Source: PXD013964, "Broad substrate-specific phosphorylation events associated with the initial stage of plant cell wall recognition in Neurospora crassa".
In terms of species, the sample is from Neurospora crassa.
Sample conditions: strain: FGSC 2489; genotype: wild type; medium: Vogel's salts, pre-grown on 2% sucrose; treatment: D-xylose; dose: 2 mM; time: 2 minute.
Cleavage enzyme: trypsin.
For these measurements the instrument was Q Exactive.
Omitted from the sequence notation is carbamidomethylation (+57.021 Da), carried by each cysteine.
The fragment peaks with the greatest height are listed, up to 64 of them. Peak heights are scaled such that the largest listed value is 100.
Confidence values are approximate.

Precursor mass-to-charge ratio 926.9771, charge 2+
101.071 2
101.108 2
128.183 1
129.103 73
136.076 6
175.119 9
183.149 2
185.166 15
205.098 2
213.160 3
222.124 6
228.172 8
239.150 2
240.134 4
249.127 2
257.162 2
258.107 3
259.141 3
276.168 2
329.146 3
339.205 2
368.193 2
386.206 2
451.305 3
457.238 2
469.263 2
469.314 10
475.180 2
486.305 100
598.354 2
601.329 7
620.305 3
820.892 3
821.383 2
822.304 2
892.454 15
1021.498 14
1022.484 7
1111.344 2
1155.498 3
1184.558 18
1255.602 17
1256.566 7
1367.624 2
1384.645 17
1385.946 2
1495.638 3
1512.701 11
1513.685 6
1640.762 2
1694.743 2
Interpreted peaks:
immonium Q	101.071
immonium K	101.108
immonium Y	136.076
y1	175.119
a2	185.166
b2	213.160
int. VK	228.172
int. KQ	257.162
int. QE	258.107
y2-17	259.141
y2	276.168
int. QEA	329.146
int. KQE-18	368.193
int. KQE	386.206
b4-18	451.305
int. KQEA	457.238
b4	469.314
y4	486.305
b5	598.354
y5	601.329
y13^2	820.892
y7	892.454
y8	1021.498
y9	1184.558
y10	1255.602
y11	1384.645
y12	1512.701
Top candidate: IVKQEAYEYQDPITR
Match confidence: 99%
PTMs: none; Formula: C83H129N21O27; Calculated mass: 1851.9367 Da; Precursor error: +1.6 ppm; Intensity explained: 66%; Backbone bonds with an ion: 11 of 14; Precursor neutral mass: 1851.940 Da